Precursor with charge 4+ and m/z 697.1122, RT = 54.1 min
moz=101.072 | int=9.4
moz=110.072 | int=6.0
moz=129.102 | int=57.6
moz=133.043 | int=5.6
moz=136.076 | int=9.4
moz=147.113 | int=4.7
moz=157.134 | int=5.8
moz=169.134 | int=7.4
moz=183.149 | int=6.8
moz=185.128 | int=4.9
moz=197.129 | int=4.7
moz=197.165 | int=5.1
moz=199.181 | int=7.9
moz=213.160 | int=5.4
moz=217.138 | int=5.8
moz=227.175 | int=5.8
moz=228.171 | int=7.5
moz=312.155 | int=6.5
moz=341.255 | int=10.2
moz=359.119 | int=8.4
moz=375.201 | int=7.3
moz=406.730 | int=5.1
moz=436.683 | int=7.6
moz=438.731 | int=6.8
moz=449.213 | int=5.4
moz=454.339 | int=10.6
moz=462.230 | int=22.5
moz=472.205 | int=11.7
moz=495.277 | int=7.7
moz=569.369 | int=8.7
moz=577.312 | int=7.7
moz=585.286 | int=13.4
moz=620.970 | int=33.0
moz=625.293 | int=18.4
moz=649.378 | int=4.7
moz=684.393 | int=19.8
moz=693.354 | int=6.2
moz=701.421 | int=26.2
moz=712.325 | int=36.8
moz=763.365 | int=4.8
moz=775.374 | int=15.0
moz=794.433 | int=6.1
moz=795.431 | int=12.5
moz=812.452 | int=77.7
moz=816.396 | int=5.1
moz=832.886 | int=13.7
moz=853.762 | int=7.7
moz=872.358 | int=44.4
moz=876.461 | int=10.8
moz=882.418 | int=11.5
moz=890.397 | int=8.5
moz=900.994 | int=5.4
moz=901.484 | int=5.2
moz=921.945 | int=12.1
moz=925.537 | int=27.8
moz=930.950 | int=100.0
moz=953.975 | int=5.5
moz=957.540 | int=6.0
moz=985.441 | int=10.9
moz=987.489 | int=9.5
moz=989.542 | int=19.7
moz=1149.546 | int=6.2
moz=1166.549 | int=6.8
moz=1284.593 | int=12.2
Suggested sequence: KVIIDDQLPVDHKGELLC(cam)SYSNNK
Match confidence: secure
Other possibilities: nothing close
Modified residues: carbamidomethylation on C18
Theoretical neutral mass: 2784.4116 Da
Precursor error: +2.9 ppm
Intensity explained: 81%
Backbone bonds with an ion: 18 of 23
Protein match: Calpain-7 (CAPN7, Q9Y6W3)
Protein's organism: Homo sapiens
Precursor neutral mass: 2784.420 Da
Order taken from the database: K1-V2, H12-K13, G14-L16
Fragment annotation: 147.113 -> y1 | 375.201 -> y3 | 462.230 -> y4 | 625.293 -> y5 | 712.325 -> y6 | 872.358 -> y7 | 436.683 -> y7^2 | 985.441 -> y8 | 1284.593 -> y11 | 775.374 -> y13^2 | 832.886 -> y14^2 | 882.418 -> y15^2 | 930.950 -> y16^2 | 620.970 -> y16^3 | 987.489 -> y17^2 | 1166.549 -> y20^2 | 228.171 -> b2 | 341.255 -> b3 | 454.339 -> b4 | 569.369 -> b5 | 684.393 -> b6 | 812.452 -> b7 | 406.730 -> b7^2 | 925.537 -> b8 | 900.994 -> b16^2 | 957.540 -> b17^2 | 129.102 -> y1-18 | 921.945 -> y16-18^2 | 795.431 -> b7-17 | 169.134 -> internal PV-28 | 197.129 -> internal PV | 199.181 -> internal II-28 | 213.160 -> internal VI | 227.175 -> internal II | 312.155 -> internal PVD | 359.119 -> internal DDQ | 449.213 -> internal PVDH | 472.205 -> internal IDDQ | 577.312 -> internal PVDHK | 101.072 -> immonium Q | 110.072 -> immonium H | 133.043 -> immonium C(cam) | 136.076 -> immonium Y

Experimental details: The sample under study is from Homo sapiens. Experimental condition: extract: whole proteome; method: triplex SILAC (light/medium/heavy), basic reversed-phase fractionation, Q Exactive; silac mix: light DMSO, medium lenalidomide 1 uM, heavy lenalidomide 10 uM; fraction: 06. Digestion of the proteins employed trypsin. Fragmentation used: HCD.